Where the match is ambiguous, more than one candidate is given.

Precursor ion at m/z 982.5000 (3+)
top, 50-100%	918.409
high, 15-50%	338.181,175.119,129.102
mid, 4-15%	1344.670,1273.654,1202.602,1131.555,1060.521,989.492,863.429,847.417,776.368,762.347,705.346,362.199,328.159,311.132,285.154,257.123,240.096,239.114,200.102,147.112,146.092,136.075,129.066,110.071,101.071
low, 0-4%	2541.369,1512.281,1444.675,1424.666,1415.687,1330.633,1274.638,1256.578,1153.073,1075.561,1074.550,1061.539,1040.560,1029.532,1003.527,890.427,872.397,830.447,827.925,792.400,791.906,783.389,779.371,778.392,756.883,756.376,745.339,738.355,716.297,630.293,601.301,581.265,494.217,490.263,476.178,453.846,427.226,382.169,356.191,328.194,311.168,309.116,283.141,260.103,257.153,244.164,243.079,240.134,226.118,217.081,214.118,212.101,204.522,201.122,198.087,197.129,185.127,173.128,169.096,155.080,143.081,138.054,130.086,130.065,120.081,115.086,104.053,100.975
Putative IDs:
#1 QQAYRDKLAQQ[Deamidated]QAAAAAAAAAAASQQGSAK [doubtful, 30%]
#2 QQAYRDKLAQQQ[Deamidated]AAAAAAAAAAASQQGSAK [doubtful, 30%]
#3 QQAYRDKLAQ[Deamidated]QQAAAAAAAAAAASQQGSAK [doubtful, 30%]
#4 QQAYRDKLAQQQAAAAAAAAAAASQQGSAK isolated at M+1 [doubtful, 5%]
Neutral mass: 2944.478 Da
Fragment annotation (first sequence): 101.071 [a1], 129.102 [y1-H2O], 130.086 [y1-NH3], 136.075 [Y immonium], 147.112 [y1], 201.122 [y2-NH3], 214.118 [int(AAA)], 239.114 [b2-H2O], 240.096 [b2-NH3], 257.123 [b2], 285.154 [int(AAAA)], 311.132 [b3-NH3], 328.159 [b3], 362.199 [y4], 490.263 [y5], 601.301 [y6-NH3], 630.293 [b5-NH3], 705.346 [y7], 756.883 [b13-H2O 2+], 762.347 [b6], 776.368 [y8], 792.400 [b14-H2O 2+], 827.925 [b15-H2O 2+], 847.417 [y9], 863.429 [b16-H2O 2+], 890.427 [b7], 989.492 [y11], 1003.527 [b8], 1060.521 [y12], 1074.550 [b9], 1075.561 [b9 iso1], 1131.555 [y13], 1202.602 [y14], 1273.654 [y15], 1344.670 [y16], 1415.687 [y17]

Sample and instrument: Sample source (organism): Homo sapiens. The proteins were cleaved with trypsin. Fragmented by HCD.